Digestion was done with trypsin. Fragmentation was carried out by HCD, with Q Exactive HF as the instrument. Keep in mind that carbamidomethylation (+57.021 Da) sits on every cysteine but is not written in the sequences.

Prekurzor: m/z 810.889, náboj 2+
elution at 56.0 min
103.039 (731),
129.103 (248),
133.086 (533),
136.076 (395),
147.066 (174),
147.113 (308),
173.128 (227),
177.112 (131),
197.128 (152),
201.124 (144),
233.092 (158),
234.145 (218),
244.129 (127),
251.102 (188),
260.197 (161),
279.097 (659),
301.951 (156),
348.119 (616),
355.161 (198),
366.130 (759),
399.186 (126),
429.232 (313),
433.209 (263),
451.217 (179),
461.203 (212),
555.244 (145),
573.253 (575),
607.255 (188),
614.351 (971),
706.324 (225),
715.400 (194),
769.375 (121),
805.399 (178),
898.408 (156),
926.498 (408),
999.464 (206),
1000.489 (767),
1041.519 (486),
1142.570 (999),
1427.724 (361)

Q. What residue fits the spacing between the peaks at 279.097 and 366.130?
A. Gap 87.033: serine (S), residue mass 87.032.

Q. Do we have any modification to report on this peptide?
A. Modifications to report: none.

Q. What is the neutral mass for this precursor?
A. 1619.763 Da, obtained as 2 × (m/z − 1.00728).

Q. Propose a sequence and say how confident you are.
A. YDSITDNPTPEQIK, probability 0.99

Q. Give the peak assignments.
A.
1142.570 → y10
614.351 → y5
366.130 → b3
279.097 → b2
348.119 → b3-H2O
1041.519 → y9
926.498 → y8
136.076 → Imm-Y
147.113 → y1
129.103 → y1-H2O
173.128 → int. SI-CO
461.203 → b4-H2O
355.161 → int. PEQ
715.400 → y6
251.102 → a2
260.197 → y2
201.124 → int. SI

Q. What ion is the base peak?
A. The peak at m/z 1142.570 belongs to y10, i.e. the last 10 residues (TDNPTPEQIK), charge 1+.